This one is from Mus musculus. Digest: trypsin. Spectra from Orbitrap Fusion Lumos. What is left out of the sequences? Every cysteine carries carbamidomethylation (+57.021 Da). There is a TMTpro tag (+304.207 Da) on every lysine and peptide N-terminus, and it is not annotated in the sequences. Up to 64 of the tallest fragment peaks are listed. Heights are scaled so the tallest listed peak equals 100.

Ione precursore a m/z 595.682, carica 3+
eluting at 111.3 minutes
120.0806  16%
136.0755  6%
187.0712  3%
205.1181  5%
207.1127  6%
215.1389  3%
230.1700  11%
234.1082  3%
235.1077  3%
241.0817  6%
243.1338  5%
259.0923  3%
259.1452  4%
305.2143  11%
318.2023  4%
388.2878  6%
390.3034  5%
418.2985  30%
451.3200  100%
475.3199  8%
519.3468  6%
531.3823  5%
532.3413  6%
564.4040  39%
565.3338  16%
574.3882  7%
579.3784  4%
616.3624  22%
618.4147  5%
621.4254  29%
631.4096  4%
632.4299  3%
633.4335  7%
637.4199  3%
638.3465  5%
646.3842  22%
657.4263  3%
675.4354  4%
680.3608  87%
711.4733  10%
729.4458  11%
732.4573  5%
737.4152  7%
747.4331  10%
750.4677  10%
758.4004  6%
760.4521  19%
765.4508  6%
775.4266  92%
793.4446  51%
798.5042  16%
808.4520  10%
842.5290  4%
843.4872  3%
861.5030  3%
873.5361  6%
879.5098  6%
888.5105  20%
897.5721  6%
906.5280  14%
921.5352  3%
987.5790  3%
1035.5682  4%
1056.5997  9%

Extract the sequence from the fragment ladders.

For precursor m/z 595.682 and charge 3+: neutral mass 1784.024 Da.

From a start of water plus a proton (19.018), the y ions read from the C-terminal end:
y1 451.3200: +432.3022 = K(+304.21)
y2 564.4040: +113.0840 = L/I
y3 621.4254: +57.0214 = G
y4 750.4677: +129.0423 = E
y5 879.5098: +129.0421 = E
Going from the last y ion to the whole peptide (MH+): 905.52 = an unresolved gap

b ladder from the N-terminus, baseline proton = 1.007:
b1 418.2985: +417.2912 = L/I with the terminal +304.21
b2 565.3338: +147.0353 = M(+15.99)
b3 680.3608: +115.0270 = D
b4 793.4446: +113.0838 = L/I
b5 906.5280: +113.0834 = L/I
b6 1035.5682: +129.0402 = E

The peptide assignment is LM[Oxidation]DLLEEGLK, for which the calculated mass is 1784.025 Da. Caveat: nothing in these steps tells L from I.

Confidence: firm, 99%
Ions assigned:
EG internal	187.0712
LE-CO internal	215.1389
EE-H2O internal	241.0817
LE internal	243.1338
EE internal	259.0923
intact tag	305.2143
a1	390.3034
b1	418.2985
y1	451.3200
y2	564.4040
b2	565.3338
b3-CH4SO	616.3624
y3	621.4254
b3	680.3608
b4-CH4SO	729.4458
y4-H2O	732.4573
y4	750.4677
a4	765.4508
b4-H2O	775.4266
b4	793.4446
b5-CH4SO	842.5290
y5-H2O	861.5030
y5	879.5098
b5-H2O	888.5105
b5	906.5280
b6	1035.5682